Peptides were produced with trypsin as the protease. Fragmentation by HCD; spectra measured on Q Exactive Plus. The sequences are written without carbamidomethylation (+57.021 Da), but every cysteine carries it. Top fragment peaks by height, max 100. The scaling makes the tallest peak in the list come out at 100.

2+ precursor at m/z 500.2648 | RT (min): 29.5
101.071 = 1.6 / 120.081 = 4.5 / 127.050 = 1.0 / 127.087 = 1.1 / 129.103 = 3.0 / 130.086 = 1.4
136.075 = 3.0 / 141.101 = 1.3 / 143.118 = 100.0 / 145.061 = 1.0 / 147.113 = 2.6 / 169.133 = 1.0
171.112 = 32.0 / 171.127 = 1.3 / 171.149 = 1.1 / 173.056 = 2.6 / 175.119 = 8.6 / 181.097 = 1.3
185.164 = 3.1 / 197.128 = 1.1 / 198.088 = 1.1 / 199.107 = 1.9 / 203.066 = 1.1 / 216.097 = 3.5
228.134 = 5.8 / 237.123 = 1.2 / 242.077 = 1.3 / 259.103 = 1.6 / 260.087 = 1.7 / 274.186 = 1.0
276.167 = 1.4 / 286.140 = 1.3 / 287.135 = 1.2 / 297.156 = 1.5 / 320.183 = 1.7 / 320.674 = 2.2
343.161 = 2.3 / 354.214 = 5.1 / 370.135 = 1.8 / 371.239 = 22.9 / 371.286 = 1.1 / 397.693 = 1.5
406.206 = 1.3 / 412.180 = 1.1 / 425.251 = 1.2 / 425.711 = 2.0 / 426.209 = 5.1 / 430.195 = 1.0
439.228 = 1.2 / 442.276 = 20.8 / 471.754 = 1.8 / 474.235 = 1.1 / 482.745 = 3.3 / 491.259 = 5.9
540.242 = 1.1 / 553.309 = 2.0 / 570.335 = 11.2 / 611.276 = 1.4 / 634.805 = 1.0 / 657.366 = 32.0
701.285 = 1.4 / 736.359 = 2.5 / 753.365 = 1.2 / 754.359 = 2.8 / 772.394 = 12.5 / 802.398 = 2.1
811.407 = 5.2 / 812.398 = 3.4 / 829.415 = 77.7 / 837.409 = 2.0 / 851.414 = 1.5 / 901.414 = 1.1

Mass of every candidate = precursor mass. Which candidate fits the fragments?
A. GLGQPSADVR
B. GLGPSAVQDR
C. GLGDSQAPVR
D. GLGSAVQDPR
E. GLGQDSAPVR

Chosen: C (GLGDSQAPVR). Number of matched b and y ions: 7 for A, 6 for B, 13 for C, 6 for D and 9 for E.

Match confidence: firm, 99%
Matched peaks:
143.118,a2
829.415,y8
657.366,y6
171.112,b2
371.239,y3
442.276,y4
772.394,y7
570.335,y5
175.119,y1
491.259,parent-H2O(2+)
228.134,b3
811.407,y8-H2O
354.214,y3-NH3
216.097,int. SQ
173.056,int. GD
343.161,b4
320.674,y6-NH3(2+)
553.309,y5-NH3
471.754,y9(2+)
320.183,y6-H2O(2+)
260.087,int. GDS
101.071,imm. Q
297.156,int. QAP
611.276,b7-H2O
242.077,int. GDS-H2O
406.206,y8-H2O(2+)
286.140,int. LGD
425.251,y4-NH3
287.135,int. SQA
203.066,int. DS
197.128,int. PV
412.180,b5-H2O
540.242,b6-H2O
198.088,int. SQ-H2O
169.133,int. PV-CO
274.186,y2
430.195,b5
145.061,int. GD-CO